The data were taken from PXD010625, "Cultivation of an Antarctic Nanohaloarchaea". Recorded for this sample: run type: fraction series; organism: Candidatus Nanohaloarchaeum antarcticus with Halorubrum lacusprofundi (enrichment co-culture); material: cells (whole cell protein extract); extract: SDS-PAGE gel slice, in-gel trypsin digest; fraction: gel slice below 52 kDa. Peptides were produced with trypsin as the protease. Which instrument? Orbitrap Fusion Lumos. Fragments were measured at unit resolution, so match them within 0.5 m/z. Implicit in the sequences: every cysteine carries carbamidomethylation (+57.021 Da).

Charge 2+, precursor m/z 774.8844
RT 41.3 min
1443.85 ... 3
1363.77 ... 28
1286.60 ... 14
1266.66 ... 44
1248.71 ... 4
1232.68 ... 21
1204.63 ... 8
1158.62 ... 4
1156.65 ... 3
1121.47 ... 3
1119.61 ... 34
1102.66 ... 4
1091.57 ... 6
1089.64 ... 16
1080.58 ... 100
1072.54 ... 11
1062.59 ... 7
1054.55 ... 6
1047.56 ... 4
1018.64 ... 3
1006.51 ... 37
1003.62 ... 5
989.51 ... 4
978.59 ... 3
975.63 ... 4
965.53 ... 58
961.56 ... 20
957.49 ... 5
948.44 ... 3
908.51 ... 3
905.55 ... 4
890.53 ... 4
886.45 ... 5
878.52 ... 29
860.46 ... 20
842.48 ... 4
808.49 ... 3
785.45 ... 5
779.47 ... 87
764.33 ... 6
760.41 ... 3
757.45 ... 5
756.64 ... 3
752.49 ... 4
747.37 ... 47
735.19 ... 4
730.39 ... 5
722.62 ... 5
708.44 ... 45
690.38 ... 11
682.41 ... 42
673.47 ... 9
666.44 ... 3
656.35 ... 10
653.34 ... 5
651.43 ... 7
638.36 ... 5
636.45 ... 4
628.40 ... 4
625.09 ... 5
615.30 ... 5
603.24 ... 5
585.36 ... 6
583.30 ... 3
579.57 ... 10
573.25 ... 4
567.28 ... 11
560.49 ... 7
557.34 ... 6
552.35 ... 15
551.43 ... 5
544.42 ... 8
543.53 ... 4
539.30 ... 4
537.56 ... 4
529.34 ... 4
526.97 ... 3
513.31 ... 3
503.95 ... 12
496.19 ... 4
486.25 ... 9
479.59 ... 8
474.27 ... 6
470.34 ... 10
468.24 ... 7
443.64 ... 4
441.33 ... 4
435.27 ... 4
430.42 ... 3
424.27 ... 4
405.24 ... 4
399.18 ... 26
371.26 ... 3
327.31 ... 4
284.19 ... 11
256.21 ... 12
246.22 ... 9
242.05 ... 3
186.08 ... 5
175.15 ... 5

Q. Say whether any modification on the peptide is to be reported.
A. No, none.

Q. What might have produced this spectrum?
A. ANPWDSVAGVFMVR
Probability correct: 0.99

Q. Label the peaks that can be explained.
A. 175.15 (y1); 405.24 (y3); 552.35 (y4); 651.43 (y5); 708.44 (y6); 779.47 (y7); 878.52 (y8); 965.53 (y9); 1080.58 (y10); 1266.66 (y11); 1363.77 (y12); 682.41 (y12^2+); 186.08 (b2); 256.21 (y2-H2O); 690.38 (y6-H2O); 1062.59 (y10-H2O); 1248.71 (y11-H2O); 673.47 (y12-H2O^2+); 567.28 (b5-NH3); 653.34 (b6-H2O); 441.33 (a4)

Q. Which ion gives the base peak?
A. The ion y10 accounts for m/z 1080.58: the last 10 residues (DSVAGVFMVR), charge 1+.